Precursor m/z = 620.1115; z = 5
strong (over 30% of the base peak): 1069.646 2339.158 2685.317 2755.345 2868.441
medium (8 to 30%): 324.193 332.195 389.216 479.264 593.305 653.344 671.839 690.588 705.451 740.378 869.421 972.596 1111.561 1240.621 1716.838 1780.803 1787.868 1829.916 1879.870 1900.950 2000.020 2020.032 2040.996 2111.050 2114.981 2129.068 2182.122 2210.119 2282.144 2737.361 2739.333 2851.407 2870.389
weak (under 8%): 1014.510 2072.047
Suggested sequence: EVLAGRPLFPHVLC(cam)H(cam)NC(cam)AVEFNFGQK
Confidence: long shot, 30%
Annotation: b3-H2O 324.19; y3 332.20; y4 479.26; y5 593.31; y6 740.38; y7 869.42; y14 1780.80; y15 1879.87; b17-NH3 2041.00; b18-H2O 2111.05; b18 2129.07; b19-H2O 2210.12; b20-H2O 2339.16; y23-H2O 2737.36; y23 2755.35; y24-NH3 2851.41; y24 2868.44

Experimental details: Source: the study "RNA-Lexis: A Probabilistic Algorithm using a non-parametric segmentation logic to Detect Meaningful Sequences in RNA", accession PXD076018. The sample was sourced from Homo sapiens. Digestion was done with trypsin. Data were collected on Orbitrap Exploris 480. Note that fragments of known charge are reported as if singly charged.